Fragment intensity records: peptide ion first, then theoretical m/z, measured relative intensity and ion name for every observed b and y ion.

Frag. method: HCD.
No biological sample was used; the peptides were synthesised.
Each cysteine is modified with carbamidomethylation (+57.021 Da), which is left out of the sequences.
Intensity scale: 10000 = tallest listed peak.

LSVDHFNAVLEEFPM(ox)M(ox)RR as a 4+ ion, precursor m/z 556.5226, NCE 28
	175.12 ... 213 [y1]
	201.12 ... 1642 [b2]
	276.64 ... 292 [b5^2]
	361.68 ... 256 [y5^2]
	407.20 ... 424 [b7^2]
	414.20 ... 903 [y9^3]
	435.21 ... 1204 [y6^2]
	442.72 ... 866 [b8^2]
	447.22 ... 227 [y10^3]
	478.26 ... 958 [y3]
	492.25 ... 1381 [b9^2]
	499.73 ... 1552 [y7^2]
	564.25 ... 3679 [y8^2]
	603.62 ... 976 [y14^3]
	620.79 ... 8662 [y9^2]
	641.97 ... 1228 [y15^3]
	670.33 ... 1239 [y10^2]
	674.99 ... 4390 [y16^3]
	683.66 ... 547 [b17^3]
	699.35 ... 435 [b6]
	704.00 ... 10000 [y17^3]
	705.85 ... 500 [y11^2]
	722.34 ... 235 [y5]
	762.87 ... 658 [y12^2]
	813.39 ... 351 [b7]
	836.40 ... 561 [y13^2]
	884.43 ... 2634 [b8]
	983.49 ... 867 [b9]

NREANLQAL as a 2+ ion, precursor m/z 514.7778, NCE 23
	132.10 ... 1848 [y1]
	203.14 ... 6265 [y2]
	271.15 ... 303 [b2]
	293.14 ... 357 [b5^2]
	331.20 ... 844 [y3]
	349.68 ... 2668 [b6^2]
	413.71 ... 5444 [b7^2]
	449.23 ... 5479 [b8^2]
	471.23 ... 820 [b4]
	585.27 ... 3347 [b5]
	698.36 ... 3489 [b6]
	826.42 ... 10000 [b7]
	897.45 ... 2700 [b8]

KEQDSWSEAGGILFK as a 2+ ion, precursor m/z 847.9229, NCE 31
	147.11 ... 6592 [y1]
	258.14 ... 969 [b2]
	294.18 ... 10000 [y2]
	386.20 ... 1616 [b3]
	407.27 ... 5332 [y3]
	501.23 ... 3645 [b4]
	520.35 ... 833 [y4]
	577.37 ... 1114 [y5]
	588.25 ... 2028 [b11^2]
	588.26 ... 2028 [b5]
	634.39 ... 2661 [y6]
	701.34 ... 1001 [b13^2]
	705.43 ... 3477 [y7]
	774.34 ... 1356 [b6]
	834.47 ... 1489 [y8]
	861.37 ... 733 [b7]
	921.50 ... 5439 [y9]
	990.42 ... 1345 [b8]
	1061.45 ... 1094 [b9]
	1107.58 ... 3015 [y10]
	1175.50 ... 4902 [b11]
	1194.62 ... 2935 [y11]
	1288.58 ... 5015 [b12]
	1309.64 ... 2140 [y12]
	1401.66 ... 2629 [b13]
	1437.70 ... 2452 [y13]
	1548.73 ... 1305 [b14]
	1566.74 ... 1704 [y14]

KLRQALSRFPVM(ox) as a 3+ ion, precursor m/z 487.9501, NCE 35
	166.05 ... 10000 [y1]
	242.19 ... 43 [b2]
	263.68 ... 127 [b4^2]
	265.12 ... 793 [y2]
	299.20 ... 569 [b5^2]
	355.74 ... 514 [b6^2]
	362.17 ... 486 [y3]
	398.29 ... 196 [b3]
	477.30 ... 2292 [b8^2]
	509.24 ... 144 [y4]
	526.35 ... 73 [b4]
	550.84 ... 2981 [b9^2]
	597.38 ... 707 [b5]
	599.36 ... 1282 [b10^2]
	610.83 ... 767 [y10^2]
	648.90 ... 5850 [b11^2]
	665.34 ... 272 [y5]
	667.37 ... 2964 [y11^2]
	710.47 ... 100 [b6]
	752.38 ... 1677 [y6]
	797.50 ... 86 [b7]
	865.46 ... 266 [y7]
	936.50 ... 86 [y8]

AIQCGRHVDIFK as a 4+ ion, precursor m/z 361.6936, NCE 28
	147.11 ... 9093 [y1]
	185.13 ... 4737 [b2]
	294.18 ... 6643 [y2]
	311.18 ... 254 [y5^2]
	377.86 ... 1551 [y9^3]
	379.71 ... 214 [y6^2]
	407.27 ... 3740 [y3]
	420.55 ... 3880 [y10^3]
	458.24 ... 2996 [y11^3]
	486.27 ... 3394 [y8^2]
	519.25 ... 1034 [b9^2]
	522.29 ... 4742 [y4]
	566.29 ... 10000 [y9^2]
	621.36 ... 1717 [y5]
	630.32 ... 6142 [y10^2]
	758.42 ... 335 [y6]

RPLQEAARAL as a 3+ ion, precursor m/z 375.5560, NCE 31
	132.10 ... 1383 [y1]
	203.14 ... 801 [y2]
	254.16 ... 10000 [b2]
	359.24 ... 963 [y3]
	367.25 ... 9478 [b3]
	430.28 ... 7188 [y4]
	495.30 ... 3809 [b4]
	501.31 ... 8066 [y5]
	624.35 ... 2981 [b5]
	630.36 ... 6631 [y6]

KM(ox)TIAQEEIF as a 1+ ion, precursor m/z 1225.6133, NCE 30
	276.14 ... 2310 [b2]
	377.19 ... 2007 [b3]
	490.27 ... 5527 [b4]
	561.31 ... 5195 [b5]
	689.37 ... 4185 [b6]
	818.41 ... 4580 [b7]
	947.45 ... 10000 [b8]
	950.48 ... 952 [y8]
	1060.53 ... 7485 [b9]

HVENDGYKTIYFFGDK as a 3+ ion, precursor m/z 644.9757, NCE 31
	147.11 ... 3245 [y1]
	237.13 ... 7861 [b2]
	262.14 ... 2279 [y2]
	298.13 ... 671 [b5^2]
	319.16 ... 4695 [y3]
	366.18 ... 929 [b3]
	466.23 ... 5454 [y4]
	472.22 ... 379 [b8^2]
	480.22 ... 874 [b4]
	522.74 ... 2654 [b9^2]
	559.80 ... 1696 [y9^2]
	579.28 ... 786 [b10^2]
	595.25 ... 4761 [b5]
	613.30 ... 5371 [y5]
	652.27 ... 4534 [b6]
	660.81 ... 636 [b11^2]
	669.84 ... 1776 [y11^2]
	727.35 ... 175 [y12^2]
	776.36 ... 9536 [y6]
	784.38 ... 1186 [y13^2]
	815.33 ... 6519 [b7]
	848.90 ... 2964 [y14^2]
	889.45 ... 5601 [y7]
	893.91 ... 543 [b15^2]
	898.43 ... 2832 [y15^2]
	943.43 ... 1714 [b8]
	990.49 ... 10000 [y8]
	1118.59 ... 2015 [y9]
	1157.56 ... 366 [b10]

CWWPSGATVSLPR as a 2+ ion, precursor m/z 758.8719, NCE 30
	175.12 ... 223 [y1]
	272.17 ... 423 [y2]
	347.12 ... 4612 [b2]
	385.26 ... 135 [y3]
	472.29 ... 317 [y4]
	492.78 ... 533 [y10^2]
	533.20 ... 1398 [b3]
	571.36 ... 63 [y5]
	585.82 ... 823 [y11^2]
	630.25 ... 40 [b4]
	672.40 ... 323 [y6]
	743.44 ... 169 [y7]
	800.46 ... 475 [y8]
	887.49 ... 739 [y9]
	984.55 ... 10000 [y10]
	1170.63 ... 1841 [y11]

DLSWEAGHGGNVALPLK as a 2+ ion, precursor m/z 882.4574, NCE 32
	147.11 ... 2344 [y1]
	229.12 ... 1036 [b2]
	260.20 ... 1186 [y2]
	316.15 ... 911 [b3]
	357.25 ... 10000 [y3]
	470.33 ... 1107 [y4]
	502.23 ... 165 [b4]
	503.30 ... 529 [y10^2]
	531.81 ... 299 [y11^2]
	541.37 ... 587 [y5]
	562.74 ... 352 [b11^2]
	567.32 ... 598 [y12^2]
	612.28 ... 557 [b12^2]
	631.27 ... 220 [b5]
	631.85 ... 353 [y13^2]
	640.44 ... 120 [y6]
	647.79 ... 209 [b13^2]
	702.31 ... 118 [b6]
	724.89 ... 633 [y14^2]
	768.40 ... 1009 [y15^2]
	811.50 ... 424 [y8]
	824.94 ... 265 [y16^2]
	896.39 ... 1122 [b8]
	953.41 ... 480 [b9]
	1005.58 ... 1128 [y10]
	1010.43 ... 276 [b10]
	1062.61 ... 1752 [y11]
	1124.48 ... 1348 [b11]
	1133.64 ... 1821 [y12]
	1223.54 ... 1177 [b12]
	1262.69 ... 1081 [y13]
	1294.58 ... 3196 [b13]
	1407.67 ... 3269 [b14]
	1448.76 ... 238 [y14]
	1535.80 ... 210 [y15]
	1617.80 ... 162 [b16]